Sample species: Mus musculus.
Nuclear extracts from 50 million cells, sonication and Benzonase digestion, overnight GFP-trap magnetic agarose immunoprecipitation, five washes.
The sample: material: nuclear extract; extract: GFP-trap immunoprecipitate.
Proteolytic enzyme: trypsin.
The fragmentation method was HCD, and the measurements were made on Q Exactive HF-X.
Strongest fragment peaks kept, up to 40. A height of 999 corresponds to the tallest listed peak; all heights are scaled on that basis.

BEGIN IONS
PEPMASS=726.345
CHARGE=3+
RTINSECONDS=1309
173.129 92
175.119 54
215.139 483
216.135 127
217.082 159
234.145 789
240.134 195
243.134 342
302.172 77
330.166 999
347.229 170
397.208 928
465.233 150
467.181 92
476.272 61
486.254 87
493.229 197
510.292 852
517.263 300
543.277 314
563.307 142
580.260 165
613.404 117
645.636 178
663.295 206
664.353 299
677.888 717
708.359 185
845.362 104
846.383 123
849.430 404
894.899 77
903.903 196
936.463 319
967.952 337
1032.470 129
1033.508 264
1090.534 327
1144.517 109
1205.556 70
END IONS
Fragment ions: a2 at 215.139, b2 at 243.134, internal ESL at 330.166, y3 at 347.229, y4 at 476.272, b4 at 486.254, y10++ at 517.263, y5 at 563.307, y18+++ at 645.636, y6 at 664.353, y16++ at 846.383, y8 at 849.430, y17-H2O++ at 894.899, y17++ at 903.903, y9 at 936.463, y18++ at 967.952, y19++ at 1032.470, y10 at 1033.508, y11 at 1090.534, b10 at 1144.517, y12 at 1205.556
Candidates, best first: {"IEKDEKNDDGPSGQTSESLK": "98%"}
Modified residues: none; Calculated monoisotopic mass: 2176.0131 Da; Intensity explained: 50%; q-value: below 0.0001; Species: Mus musculus; Precursor neutral mass: 2176.013 Da